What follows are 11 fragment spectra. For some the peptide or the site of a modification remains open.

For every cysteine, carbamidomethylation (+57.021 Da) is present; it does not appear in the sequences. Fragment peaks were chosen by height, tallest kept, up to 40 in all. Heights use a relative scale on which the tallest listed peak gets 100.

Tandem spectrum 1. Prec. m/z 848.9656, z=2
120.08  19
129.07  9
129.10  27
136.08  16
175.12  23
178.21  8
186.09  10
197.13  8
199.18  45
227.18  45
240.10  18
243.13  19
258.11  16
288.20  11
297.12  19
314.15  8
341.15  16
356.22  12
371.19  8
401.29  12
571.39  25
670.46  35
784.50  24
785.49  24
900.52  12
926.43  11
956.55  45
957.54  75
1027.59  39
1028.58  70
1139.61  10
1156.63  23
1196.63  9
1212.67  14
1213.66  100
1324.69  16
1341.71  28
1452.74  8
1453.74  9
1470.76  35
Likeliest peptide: ILEQGQAGDN[Deamidated]VGLLLR [99%]
Peak annotations:
1213.66,y12
957.54,y9
1028.58,y10
199.18,a2
227.18,b2
1470.76,y14
670.46,y6
1341.71,y13
571.39,y5
785.49,y7
1156.63,y11
175.12,y1
243.13,LE internal
240.10,EQ-H2O internal
1324.69,y13-NH3
258.11,EQ internal
401.29,y3
356.22,b3
900.52,y8
288.20,y2
1139.61,y11-NH3
186.09,QG internal
1196.63,y12-NH3
129.07,AG internal
1453.74,y14-NH3
1452.74,y14-H2O
371.19,LEQ internal
314.15,QGQ internal

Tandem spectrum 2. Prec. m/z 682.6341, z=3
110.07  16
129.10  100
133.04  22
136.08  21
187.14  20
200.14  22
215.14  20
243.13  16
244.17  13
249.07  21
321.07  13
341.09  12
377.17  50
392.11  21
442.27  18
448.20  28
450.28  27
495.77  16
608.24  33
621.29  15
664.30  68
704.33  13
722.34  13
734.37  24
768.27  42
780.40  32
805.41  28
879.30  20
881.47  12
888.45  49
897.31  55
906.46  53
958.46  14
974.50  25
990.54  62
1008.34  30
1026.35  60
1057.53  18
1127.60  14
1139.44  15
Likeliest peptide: LAKEYEATLEECCAKDD via the M+1 peak [99%]
Peak annotations:
1026.35,y8
897.31,y7
906.46,b8
377.17,y3
888.45,b8-H2O
768.27,y6
608.24,y5
1008.34,y8-H2O
805.41,b7
448.20,y4
734.37,b6
133.04,imm C(cam)
200.14,AK internal
392.11,CCA internal
136.08,imm Y
249.07,y2
215.14,TL internal
879.30,y7-H2O
187.14,TL-CO internal
442.27,b4
243.13,LE internal
1139.44,y9
321.07,CC internal

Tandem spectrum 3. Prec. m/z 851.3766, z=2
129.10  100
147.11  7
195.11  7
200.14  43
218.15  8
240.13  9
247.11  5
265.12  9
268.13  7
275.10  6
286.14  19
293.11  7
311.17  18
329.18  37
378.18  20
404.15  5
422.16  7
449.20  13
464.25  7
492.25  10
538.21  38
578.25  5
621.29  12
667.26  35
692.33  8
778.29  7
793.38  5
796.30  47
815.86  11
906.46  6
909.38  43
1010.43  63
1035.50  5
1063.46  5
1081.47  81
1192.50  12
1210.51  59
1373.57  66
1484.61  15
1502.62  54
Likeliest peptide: AKEYEATLEECCAK [99%]
Peak annotations:
129.10,y1-H2O
1081.47,y9
1373.57,y11
1010.43,y8
1210.51,y10
1502.62,y12
796.30,y6
909.38,y7
200.14,b2
538.21,y4
329.18,b3
667.26,y5
378.18,y3
311.17,b3-H2O
1484.61,b12
621.29,b5
1192.50,y10-H2O
815.86,y13(2+)
492.25,b4
265.12,EY-CO internal
692.33,b6
218.15,y2
778.29,y6-H2O
293.11,EY internal
422.16,EYE internal
147.11,y1
464.25,a4
275.10,EY-H2O internal
906.46,b8
793.38,b7
404.15,EYE-H2O internal
1063.46,y9-H2O
1035.50,b9

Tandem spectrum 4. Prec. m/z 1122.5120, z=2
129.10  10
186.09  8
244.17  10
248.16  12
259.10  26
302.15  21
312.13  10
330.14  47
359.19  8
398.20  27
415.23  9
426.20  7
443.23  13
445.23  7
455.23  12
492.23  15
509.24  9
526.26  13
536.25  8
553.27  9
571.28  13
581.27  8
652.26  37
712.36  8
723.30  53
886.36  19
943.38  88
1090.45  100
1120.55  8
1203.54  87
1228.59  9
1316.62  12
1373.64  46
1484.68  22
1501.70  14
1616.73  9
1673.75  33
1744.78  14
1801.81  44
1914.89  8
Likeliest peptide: GSNALGAGDQGIIFGYACDETK [99%]
Peak annotations:
1090.45,y9
943.38,y8
1203.54,y10
723.30,y6
330.14,b4
1373.64,y12
1801.81,y17
652.26,y5
1673.75,y15
259.10,b3
1484.68,y13-NH3
302.15,a4
886.36,y7
492.23,y4
1744.78,y16
1501.70,y13
571.28,b7
443.23,b5
1316.62,y11
248.16,y2
129.10,y1-H2O
312.13,b4-H2O
415.23,a5
553.27,b7-H2O
1616.73,y14
186.09,NA internal
359.19,y3-H2O
1914.89,y18
426.20,b5-NH3

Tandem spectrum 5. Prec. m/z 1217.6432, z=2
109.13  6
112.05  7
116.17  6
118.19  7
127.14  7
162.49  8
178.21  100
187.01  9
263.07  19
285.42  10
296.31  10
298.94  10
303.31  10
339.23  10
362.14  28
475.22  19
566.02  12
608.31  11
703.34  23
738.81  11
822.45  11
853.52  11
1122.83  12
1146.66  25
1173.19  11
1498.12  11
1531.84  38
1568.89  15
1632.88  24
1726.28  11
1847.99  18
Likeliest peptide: unknown

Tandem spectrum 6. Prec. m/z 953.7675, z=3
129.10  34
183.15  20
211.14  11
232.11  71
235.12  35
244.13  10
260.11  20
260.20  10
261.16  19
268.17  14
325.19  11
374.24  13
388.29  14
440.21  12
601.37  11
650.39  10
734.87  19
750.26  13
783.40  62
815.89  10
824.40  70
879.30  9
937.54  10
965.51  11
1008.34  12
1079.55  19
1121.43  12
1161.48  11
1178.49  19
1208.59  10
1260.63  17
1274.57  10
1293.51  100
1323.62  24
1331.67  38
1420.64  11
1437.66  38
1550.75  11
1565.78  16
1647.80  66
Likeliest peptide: no reliable match

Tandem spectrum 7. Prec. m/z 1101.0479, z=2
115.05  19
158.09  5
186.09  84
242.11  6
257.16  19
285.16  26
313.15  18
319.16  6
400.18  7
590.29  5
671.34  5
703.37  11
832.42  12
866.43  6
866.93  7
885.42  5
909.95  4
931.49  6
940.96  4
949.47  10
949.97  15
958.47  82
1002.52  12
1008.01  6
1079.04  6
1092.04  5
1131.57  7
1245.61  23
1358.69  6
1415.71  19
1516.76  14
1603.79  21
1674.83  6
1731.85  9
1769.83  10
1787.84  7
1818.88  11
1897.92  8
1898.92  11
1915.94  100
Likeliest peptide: [Acetyl]-AAVPSGASTGINEAVELRDGDK via the M+2 peak [99%]
Peak annotations:
1915.94,y19
958.47,y19(2+)
285.16,GIN internal
1245.61,y11
1603.79,y15
1415.71,y13
313.15,PSGA internal
949.97,y19-NH3(2+)
1516.76,y14
1002.52,y9
832.42,y7
1898.92,y19-NH3
1818.88,y18
703.37,y6
949.47,y19-H2O(2+)
1731.85,y17
1897.92,y19-H2O
1131.57,y10
400.18,PSGAS internal
866.93,y17(2+)+i
319.16,y3
931.49,y8
1358.69,y12
1008.01,y20(2+)
242.11,PSG internal
1674.83,y16
866.43,y17(2+)
590.29,y5
671.34,y12-NH3(2+)
909.95,y18(2+)

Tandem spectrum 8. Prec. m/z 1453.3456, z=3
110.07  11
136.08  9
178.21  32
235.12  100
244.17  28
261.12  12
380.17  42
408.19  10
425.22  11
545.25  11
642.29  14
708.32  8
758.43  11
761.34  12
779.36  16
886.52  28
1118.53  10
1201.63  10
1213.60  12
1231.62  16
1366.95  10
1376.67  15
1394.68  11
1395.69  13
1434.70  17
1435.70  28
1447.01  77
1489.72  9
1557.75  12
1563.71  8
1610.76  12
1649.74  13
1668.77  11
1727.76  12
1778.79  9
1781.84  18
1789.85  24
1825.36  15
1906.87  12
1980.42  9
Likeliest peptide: no peptide assigned

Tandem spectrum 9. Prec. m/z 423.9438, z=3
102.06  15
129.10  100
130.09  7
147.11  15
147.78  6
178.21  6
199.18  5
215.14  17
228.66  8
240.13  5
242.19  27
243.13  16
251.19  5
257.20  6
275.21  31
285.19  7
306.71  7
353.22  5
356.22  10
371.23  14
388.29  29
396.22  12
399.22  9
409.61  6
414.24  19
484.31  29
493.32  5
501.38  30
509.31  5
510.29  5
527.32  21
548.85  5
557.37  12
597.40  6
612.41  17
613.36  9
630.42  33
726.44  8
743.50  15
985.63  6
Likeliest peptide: [Acetyl]-LKEILEILKK via the M+1 peak [99%]
Peak annotations:
129.10,y1-H2O
630.42,y5
275.21,y2
501.38,y4
388.29,y3
484.31,y8-H2O(2+)
242.19,LK internal
612.41,y5-H2O
215.14,EI-CO internal
243.13,EI internal
102.06,imm E
743.50,y6
147.11,y1
371.23,KEI internal
557.37,y9(2+)
356.22,EIL internal
130.09,y1-NH3
306.71,y5-H2O(2+)
257.20,y2-H2O
985.63,y8
353.22,KEI-H2O internal
493.32,y8(2+)
548.85,y9-NH3(2+)
251.19,y4(2+)

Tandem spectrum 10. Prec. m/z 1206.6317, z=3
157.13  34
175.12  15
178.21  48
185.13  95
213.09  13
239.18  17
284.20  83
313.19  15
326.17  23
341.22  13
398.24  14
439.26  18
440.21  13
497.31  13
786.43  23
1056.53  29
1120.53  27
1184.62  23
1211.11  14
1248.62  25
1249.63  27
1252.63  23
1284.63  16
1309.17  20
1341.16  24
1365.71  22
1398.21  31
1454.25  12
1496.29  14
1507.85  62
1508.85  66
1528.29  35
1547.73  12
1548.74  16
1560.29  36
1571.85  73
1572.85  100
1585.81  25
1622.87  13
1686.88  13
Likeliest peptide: no peptide assigned

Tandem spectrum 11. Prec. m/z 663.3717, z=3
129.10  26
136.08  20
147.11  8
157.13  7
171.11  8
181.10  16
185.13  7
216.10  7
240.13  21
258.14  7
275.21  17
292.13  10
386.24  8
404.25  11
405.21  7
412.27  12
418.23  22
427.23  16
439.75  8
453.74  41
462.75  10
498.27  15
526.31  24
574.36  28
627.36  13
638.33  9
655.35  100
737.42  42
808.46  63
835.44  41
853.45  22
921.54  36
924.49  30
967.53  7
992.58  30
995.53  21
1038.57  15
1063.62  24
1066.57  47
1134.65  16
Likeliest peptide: [Acetyl]-RIVN[Deamidated]EPTAAALAYGIEKK via the M+1 peak [99%]
Peak annotations:
655.35,b5
808.46,y7
1066.57,b10
737.42,y6
453.74,b8-H2O(2+)
835.44,b7-H2O
921.54,y8
924.49,b8
992.58,y9
574.36,y5
129.10,y1-H2O
526.31,b4
1063.62,y10
853.45,b7
418.23,b7-H2O(2+)
240.13,EK-H2O internal
995.53,b9
136.08,imm Y
275.21,y2
1134.65,y11
427.23,b7(2+)
498.27,b9(2+)
1038.57,a10
404.25,y3
462.75,b8(2+)
292.13,AYG internal
638.33,b5-NH3
386.24,y3-H2O
147.11,y1
171.11,GI internal
185.13,AL internal
967.53,a9
258.14,EK internal
405.21,LAYG internal
157.13,AL-CO internal

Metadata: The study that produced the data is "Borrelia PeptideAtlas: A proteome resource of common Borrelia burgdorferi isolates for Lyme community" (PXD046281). The sample comes from Borreliella burgdorferi. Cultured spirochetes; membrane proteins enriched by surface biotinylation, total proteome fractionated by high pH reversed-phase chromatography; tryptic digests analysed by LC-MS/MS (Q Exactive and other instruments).